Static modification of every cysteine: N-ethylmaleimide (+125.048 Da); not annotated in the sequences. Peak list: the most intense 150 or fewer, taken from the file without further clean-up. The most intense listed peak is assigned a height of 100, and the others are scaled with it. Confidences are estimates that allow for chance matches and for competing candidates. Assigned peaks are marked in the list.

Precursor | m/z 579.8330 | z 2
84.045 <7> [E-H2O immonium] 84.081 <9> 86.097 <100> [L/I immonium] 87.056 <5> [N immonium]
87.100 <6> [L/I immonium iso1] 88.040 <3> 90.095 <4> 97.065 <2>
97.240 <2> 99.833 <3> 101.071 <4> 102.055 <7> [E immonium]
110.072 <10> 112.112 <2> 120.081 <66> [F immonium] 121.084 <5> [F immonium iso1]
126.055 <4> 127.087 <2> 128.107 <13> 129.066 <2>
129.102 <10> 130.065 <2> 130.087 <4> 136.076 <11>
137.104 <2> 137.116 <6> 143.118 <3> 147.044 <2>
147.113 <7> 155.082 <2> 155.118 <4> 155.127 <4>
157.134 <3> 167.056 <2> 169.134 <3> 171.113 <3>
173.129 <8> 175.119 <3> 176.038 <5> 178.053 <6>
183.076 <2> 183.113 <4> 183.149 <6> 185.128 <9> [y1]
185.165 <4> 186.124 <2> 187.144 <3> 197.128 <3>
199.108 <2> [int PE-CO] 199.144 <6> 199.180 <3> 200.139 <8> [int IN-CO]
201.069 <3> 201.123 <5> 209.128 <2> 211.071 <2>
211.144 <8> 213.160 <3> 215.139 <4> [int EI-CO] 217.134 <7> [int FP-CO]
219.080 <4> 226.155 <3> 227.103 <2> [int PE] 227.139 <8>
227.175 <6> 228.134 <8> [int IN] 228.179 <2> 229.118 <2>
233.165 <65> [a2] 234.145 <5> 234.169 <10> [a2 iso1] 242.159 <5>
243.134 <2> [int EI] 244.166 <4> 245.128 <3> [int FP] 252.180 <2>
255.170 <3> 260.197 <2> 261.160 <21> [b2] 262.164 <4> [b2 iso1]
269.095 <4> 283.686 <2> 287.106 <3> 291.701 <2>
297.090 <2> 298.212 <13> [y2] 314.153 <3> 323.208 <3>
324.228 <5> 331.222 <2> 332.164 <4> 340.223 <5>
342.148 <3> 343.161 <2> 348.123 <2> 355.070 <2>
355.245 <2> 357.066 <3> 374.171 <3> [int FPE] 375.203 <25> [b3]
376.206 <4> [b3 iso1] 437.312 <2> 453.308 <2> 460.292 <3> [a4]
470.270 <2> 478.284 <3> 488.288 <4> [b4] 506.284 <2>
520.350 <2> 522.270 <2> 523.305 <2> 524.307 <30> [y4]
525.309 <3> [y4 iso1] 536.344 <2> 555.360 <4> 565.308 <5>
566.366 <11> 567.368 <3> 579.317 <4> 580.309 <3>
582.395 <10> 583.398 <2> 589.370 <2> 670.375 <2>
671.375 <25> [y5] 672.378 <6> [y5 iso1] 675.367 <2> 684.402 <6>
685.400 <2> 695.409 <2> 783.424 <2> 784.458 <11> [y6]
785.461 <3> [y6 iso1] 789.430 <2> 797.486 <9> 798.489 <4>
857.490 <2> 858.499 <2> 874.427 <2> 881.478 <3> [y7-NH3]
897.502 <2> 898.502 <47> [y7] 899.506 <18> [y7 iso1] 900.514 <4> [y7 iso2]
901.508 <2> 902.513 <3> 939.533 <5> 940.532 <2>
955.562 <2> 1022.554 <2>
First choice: FINLFPEIR[Label:13C(6)15N(4)] (99%)
Molecular formula: C50[13C]6H85N9[15N]4O13; Monoisotopic mass: 1157.6472 Da; Mass error: +3.6 ppm; Share of listed intensity explained: 57%; Bond coverage: 6 of 8; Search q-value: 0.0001; Precursor neutral mass: 1157.651 Da; Order taken from the database: F1-I2, P6-E7

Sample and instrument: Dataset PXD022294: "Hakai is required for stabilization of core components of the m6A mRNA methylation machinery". Material from Drosophila melanogaster was analysed. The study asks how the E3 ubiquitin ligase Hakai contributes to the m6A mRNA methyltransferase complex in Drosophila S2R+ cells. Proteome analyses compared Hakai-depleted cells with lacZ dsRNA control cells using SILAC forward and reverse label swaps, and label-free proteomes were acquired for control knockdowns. The sample: strain: S2R+; material: cells; silac mix: Hakai knockdown (heavy) vs lacZ control knockdown (light), forward. Cleavage enzyme: trypsin. The instrument was Q Exactive Plus, and the fragmentation method was HCD.